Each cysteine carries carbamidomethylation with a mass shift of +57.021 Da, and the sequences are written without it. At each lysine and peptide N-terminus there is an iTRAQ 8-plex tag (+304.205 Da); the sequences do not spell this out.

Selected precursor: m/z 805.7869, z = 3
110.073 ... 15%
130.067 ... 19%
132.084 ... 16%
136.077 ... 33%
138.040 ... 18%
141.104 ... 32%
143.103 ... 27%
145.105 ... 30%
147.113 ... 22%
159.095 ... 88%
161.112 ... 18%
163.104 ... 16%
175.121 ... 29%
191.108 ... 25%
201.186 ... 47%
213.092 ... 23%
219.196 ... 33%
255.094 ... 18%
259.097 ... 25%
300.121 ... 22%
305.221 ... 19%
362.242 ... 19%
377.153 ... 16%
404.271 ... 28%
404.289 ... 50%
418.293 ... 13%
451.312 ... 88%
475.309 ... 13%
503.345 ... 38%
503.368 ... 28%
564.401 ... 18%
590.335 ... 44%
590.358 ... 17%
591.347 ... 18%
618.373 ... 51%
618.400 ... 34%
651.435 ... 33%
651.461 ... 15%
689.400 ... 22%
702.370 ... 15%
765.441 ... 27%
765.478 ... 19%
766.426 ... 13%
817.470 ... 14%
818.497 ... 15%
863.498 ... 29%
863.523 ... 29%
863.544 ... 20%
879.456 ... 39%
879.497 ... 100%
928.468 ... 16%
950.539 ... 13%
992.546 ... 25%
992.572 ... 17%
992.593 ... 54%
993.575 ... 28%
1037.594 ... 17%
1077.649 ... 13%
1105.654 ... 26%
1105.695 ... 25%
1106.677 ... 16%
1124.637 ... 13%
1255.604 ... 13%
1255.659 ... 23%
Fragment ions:
y1 +K 451.312
y2 +L 564.401
y3 +S 651.435
y5 +PD 863.523
y6 +S 950.539
y7 +S 1037.594
b1 +V 404.289
b2 +V 503.345
b3 +N(deam) 618.373
b4 +F 765.441
b5 +N 879.497
b6 +I 992.572
b7 +I 1105.654
internal-SPD 300.121
Suggested sequence: VVN(deam)FNIIWSSSPDSLK, almost certain
Elemental formula: C97[13C]14H175N25[15N]2O32
Calculated mass: 2414.3307 Da
Cleavages seen: 13 of 15
Precursor neutral mass: 2414.339 Da
Residues the ladder does not order: W8-S9, P12-D13

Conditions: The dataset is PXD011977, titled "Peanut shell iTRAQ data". The sample was taken from Arachis hypogaea. Cleavage enzyme: trypsin. Instrument of acquisition: TripleTOF 5600.